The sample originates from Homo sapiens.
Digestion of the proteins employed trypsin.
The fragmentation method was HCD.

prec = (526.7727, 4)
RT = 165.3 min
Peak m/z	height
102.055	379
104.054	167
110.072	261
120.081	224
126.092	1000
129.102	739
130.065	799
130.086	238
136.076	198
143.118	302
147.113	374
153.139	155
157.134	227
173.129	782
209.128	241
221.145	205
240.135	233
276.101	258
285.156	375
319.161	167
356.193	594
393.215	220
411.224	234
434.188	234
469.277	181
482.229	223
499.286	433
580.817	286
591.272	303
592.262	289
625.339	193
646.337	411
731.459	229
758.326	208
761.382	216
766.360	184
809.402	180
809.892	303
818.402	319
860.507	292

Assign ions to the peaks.
* 147.113 = y1 +K
* 731.459 = y6
* 860.507 = y7 +E
* 499.286 = y8 2+ +H
* 580.817 = y9 2+ +Y
* 646.337 = y10 2+ +M
* 761.382 = y12 2+ +TE
* 818.402 = y13 2+ +N
* 285.156 = b2 +[+42.0106]-KN
* 356.193 = b3 +A
* 469.277 = b4 +I
* 129.102 = y1-H2O
* 130.086 = y1-NH3
* 809.402 = y13-H2O 2+
* 809.892 = y13-NH3 2+
* 143.118 = a1
* 102.055 = E immonium
* 104.054 = M immonium
* 110.072 = H immonium
* 136.076 = Y immonium

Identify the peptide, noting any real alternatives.
[+42.0106]-KNAINTEMYHEIMRALK [probable, 95%]

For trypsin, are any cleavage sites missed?
Missed sites: 2, after K1 and R14.

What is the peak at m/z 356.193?
Identity of m/z 356.193: b3 - the first 3 residues (KNA), charge 1+.

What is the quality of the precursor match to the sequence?
Calculation gives m/z 526.7724, hence an error of +0.6 ppm.

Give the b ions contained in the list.
b2, b3 and b4.